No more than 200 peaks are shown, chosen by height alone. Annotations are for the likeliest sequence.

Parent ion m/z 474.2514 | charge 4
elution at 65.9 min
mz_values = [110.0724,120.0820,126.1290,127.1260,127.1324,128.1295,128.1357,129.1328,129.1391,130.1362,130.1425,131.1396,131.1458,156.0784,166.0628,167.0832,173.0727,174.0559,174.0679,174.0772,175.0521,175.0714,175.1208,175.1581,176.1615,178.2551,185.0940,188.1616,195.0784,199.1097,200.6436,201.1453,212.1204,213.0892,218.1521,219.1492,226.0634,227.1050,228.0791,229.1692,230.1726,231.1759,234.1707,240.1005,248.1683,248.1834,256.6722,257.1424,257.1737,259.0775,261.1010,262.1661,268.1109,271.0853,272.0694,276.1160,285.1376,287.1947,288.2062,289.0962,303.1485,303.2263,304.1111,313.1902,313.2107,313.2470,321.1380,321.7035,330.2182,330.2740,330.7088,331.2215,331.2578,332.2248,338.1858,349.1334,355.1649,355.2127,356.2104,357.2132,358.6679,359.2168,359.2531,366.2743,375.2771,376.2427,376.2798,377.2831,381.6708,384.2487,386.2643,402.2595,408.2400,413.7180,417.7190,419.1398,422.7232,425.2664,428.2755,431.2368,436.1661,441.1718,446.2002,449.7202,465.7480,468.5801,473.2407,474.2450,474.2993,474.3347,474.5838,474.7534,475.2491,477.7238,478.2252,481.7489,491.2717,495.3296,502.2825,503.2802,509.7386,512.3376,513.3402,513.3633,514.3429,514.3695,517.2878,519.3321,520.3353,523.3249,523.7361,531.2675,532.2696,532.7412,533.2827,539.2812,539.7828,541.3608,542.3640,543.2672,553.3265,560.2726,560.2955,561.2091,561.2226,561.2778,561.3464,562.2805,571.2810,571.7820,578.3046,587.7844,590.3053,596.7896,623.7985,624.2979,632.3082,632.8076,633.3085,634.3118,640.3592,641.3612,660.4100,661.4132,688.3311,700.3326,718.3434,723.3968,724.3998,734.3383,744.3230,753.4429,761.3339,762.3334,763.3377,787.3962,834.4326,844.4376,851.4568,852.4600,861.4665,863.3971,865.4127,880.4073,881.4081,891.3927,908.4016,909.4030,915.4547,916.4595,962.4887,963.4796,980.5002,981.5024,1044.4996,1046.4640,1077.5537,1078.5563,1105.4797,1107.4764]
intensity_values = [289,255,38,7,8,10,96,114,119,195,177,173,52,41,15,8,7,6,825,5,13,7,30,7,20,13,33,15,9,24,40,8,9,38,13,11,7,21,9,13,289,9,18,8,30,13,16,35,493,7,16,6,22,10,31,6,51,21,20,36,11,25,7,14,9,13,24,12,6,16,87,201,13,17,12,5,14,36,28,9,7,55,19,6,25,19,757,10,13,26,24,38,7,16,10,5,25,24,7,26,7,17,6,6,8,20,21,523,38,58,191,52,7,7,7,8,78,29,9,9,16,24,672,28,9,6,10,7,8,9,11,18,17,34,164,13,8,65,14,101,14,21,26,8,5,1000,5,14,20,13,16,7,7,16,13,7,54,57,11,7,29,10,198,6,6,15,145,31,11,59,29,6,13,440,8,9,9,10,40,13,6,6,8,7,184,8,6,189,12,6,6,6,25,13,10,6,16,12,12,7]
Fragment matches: y1 +R 175.12; y2 +I 288.21; y3 +H 425.27; y4 +Q 553.33; y5 +S 640.36; y6 +M[+15.9949] 787.40; y7 +Q 915.45; y8 +E 1044.50; y9²⁺ +P 571.28; b1 +[+229.1629]-T 331.22; b2 +P 428.28; b3 +I 541.36; b5 +PD 753.44; y3-NH3 408.24; y6-CH4SO 723.40; y7-CH4SO 851.46; y7-NH3²⁺ 449.72; y8-CH4SO 980.50; y9-CH4SO 1077.55; y9-CH4SO²⁺ 539.28; a1 303.23; a3 513.36; imm(H) 110.07; intact tag 230.17; tag reporter 126.13; tag reporter 127.13; tag reporter 127.13; tag reporter 128.13; tag reporter 128.14; tag reporter 129.13; tag reporter 129.14; tag reporter 130.14; tag reporter 130.14; tag reporter 131.14; tag reporter 131.15; intact tag 13C 231.18; b1 13C 332.22; a3 13C 514.37; y9-CH4SO²⁺ 13C 539.78; b3 13C 542.36; y9²⁺ 13C 571.78; y5 13C 641.36; y6-CH4SO 13C 724.40; y7-CH4SO 13C 852.46; y7 13C 916.46; y8-CH4SO 13C 981.50; y9-CH4SO 13C 1078.56
Best candidate: [+229.1629]-TPIPDPEQM[+15.9949]SQHIR
Match confidence: 90%
PTMs: a TMT 6/10/11-plex tag on the N-terminus and oxidation on M9
Chemical formula: C78[13C]4H133N22[15N]O26S
Calculated monoisotopic mass: 1892.9617 Da
Precursor error: +7.8 ppm
Cleavages seen: 12 of 13
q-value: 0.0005
Source protein: 3-chloro-4-hydroxyphenylacetate reductive dehalogenase (cprA, P81594)
Location: 150-163
Observed mass: 1892.976 Da

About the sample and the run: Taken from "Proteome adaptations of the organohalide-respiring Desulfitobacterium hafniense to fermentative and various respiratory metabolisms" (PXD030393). organism=Desulfitobacterium hafniense DCB-2. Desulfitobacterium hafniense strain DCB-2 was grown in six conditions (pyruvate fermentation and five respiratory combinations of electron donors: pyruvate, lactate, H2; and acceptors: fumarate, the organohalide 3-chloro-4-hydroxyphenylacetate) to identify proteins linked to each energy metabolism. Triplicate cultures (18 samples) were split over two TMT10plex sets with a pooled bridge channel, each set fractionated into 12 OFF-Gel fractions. Proteolysis was carried out with trypsin. Spectra from Orbitrap Fusion Lumos, fragmentation method HCD.